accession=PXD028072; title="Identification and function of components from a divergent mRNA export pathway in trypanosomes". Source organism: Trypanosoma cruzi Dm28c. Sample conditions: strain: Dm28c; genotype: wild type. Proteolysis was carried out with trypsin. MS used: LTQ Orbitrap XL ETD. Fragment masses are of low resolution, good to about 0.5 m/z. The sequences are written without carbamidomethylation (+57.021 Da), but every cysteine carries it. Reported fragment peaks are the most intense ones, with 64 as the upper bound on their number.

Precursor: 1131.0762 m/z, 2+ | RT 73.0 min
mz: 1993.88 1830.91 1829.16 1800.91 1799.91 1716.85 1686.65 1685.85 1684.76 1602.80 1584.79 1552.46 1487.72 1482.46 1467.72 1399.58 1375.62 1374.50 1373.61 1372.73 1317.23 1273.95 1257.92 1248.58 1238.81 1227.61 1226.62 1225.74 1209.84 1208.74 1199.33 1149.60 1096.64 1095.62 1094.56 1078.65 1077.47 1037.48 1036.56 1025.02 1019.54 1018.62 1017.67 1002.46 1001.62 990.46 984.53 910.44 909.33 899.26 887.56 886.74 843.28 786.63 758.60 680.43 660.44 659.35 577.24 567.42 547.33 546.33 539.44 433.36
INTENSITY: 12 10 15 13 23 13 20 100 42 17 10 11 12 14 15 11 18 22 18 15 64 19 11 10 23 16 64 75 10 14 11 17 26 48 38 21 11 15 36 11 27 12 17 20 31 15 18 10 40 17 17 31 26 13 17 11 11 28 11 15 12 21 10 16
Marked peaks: 433.36 y_4 | 546.33 y_5 | 577.24 b_6 | 659.35 y_6 | 660.44 y_6+i | 758.60 y_7 | 843.28 y_16²⁺ | 886.74 y_9 | 887.56 y_9+i | 1019.54 b_10-NH3 | 1036.56 b_10 | 1037.48 b_10+i | 1095.62 y_21²⁺ | 1149.60 b_11 | 1208.74 y_12-NH3 | 1209.84 y_12-NH3+i | 1225.74 y_12 | 1226.62 y_12+i | 1372.73 y_13 | 1584.79 b_16-H2O | 1602.80 b_16 | 1684.76 y_16 | 1799.91 y_17 | 1800.91 y_17+i | 1829.16 b_18
Best candidate: AAATFDPTNFLPEGAVLLNDGK
Match confidence: almost certain
Lower-ranked matches: none close
Molecular formula: C102H157N25O33; Share of listed intensity explained: 44%; Bonds covered: 11 of 21; Protein: Nuclear segregation protein (TCDM_00418, V5BS50); Organism: Trypanosoma cruzi; Measured neutral mass: 2260.138 Da; Residues whose order the peaks leave open: A2-F5, P7-N9, P12-E13, G14-A15, N19-K22